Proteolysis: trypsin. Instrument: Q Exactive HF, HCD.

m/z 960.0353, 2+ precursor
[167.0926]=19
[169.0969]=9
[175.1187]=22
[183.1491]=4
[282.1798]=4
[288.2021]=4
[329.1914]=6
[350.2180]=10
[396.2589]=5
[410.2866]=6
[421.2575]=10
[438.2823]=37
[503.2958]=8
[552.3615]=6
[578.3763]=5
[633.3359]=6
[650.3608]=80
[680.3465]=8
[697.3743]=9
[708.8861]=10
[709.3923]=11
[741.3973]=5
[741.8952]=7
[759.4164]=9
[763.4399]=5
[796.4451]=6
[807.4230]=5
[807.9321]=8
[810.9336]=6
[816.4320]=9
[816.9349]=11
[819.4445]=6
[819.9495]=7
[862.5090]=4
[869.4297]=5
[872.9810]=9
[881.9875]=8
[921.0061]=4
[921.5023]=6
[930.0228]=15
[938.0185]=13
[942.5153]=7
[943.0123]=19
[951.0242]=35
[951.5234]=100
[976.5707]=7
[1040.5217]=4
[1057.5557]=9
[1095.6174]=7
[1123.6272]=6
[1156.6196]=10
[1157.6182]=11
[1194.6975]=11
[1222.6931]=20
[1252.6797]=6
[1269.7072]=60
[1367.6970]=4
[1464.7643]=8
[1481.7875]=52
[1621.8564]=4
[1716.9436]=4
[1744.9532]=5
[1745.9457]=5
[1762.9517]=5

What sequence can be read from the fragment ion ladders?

The uncharged mass of the precursor at m/z 960.0353 (2+) is 1918.056 Da.

The y ions, taken from the C-terminus, build up from water plus a proton (19.018):
y1 175.1187: +156.1009 = R
y2 288.2021: +113.0834 = L/I
y4 503.2958: +215.0937 = maybe N + T, or Q + S; order not shown
y5 697.3743: +194.0785 = H(+57.02)
y6 796.4451: +99.0708 = V
y8 1057.5557: +261.1106 = maybe F + N; order not shown
y9 1156.6196: +99.0639 = V
y10 1269.7072: +113.0876 = L/I
y12 1481.7875: +212.0803 = maybe D + P; order not shown
Gap from the last y ion to MH+: 437.28 = a gap that this step does not resolve

We read the b series from the N-terminus, starting from a proton (1.007):
b2 169.0969: +168.0896 = maybe A + P; order not shown
b3 282.1798: +113.0829 = L/I
b4 438.2823: +156.1025 = R
b6 650.3608: +212.0785 = maybe D + P; order not shown
b7 763.4399: +113.0791 = L/I
b8 862.5090: +99.0691 = V
b9 976.5707: +114.0617 = N
b10 1123.6272: +147.0565 = F
b11 1222.6931: +99.0659 = V
b(n) 1744.9532: +522.2601 = a gap that this step does not resolve
MH+ less water exceeds the last b ion by 156.10, corresponding to R

From these steps alone: [gap 168.0896]LR[gap 212.0785]LVNFVH[Carbamidomethyl][gap 215.0937]LR. Leu and Ile weigh the same, so both are written L.

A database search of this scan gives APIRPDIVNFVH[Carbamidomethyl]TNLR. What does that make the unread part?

- AP: calculated 168.090, observed 168.0896
- PD: calculated 212.080, observed 212.0785
- TN: calculated 215.091, observed 215.0937
Its calculated mass is 1918.054 Da, and the precursor gives 1918.056.

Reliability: 90%
Matched peaks:
- 175.12: y1+
- 288.20: y2+
- 503.30: y4+
- 697.37: y5+
- 796.45: y6+
- 1057.56: y8+
- 1156.62: y9+
- 1269.71: y10+
- 1481.79: y12+
- 741.40: y12++
- 819.44: y13++
- 169.10: b2+
- 282.18: b3+
- 438.28: b4+
- 650.36: b6+
- 763.44: b7+
- 862.51: b8+
- 976.57: b9+
- 1123.63: b10+
- 1222.69: b11+
- 708.89: b12++
- 759.42: b13++
- 816.43: b14++
- 1744.95: b15+
- 872.98: b15++
- 680.35: y5-NH3+
- 1040.52: y8-NH3+
- 1252.68: y10-NH3+
- 1367.70: y11-NH3+
- 1464.76: y12-NH3+
- 810.93: y13-NH3++
- 421.26: b4-NH3+
- 633.34: b6-NH3+
- 807.42: b14-H2O++
- 807.93: b14-NH3++
- 410.29: a4+
- 1194.70: a11+
- 1716.94: a15+
- 951.02: precursor-H2O++
- 951.52: precursor-NH3++
- 709.39: b12++ isotope
- 741.90: y12++ isotope
- 816.93: b14++ isotope
- 819.95: y13++ isotope
- 1157.62: y9+ isotope
- 1745.95: b15+ isotope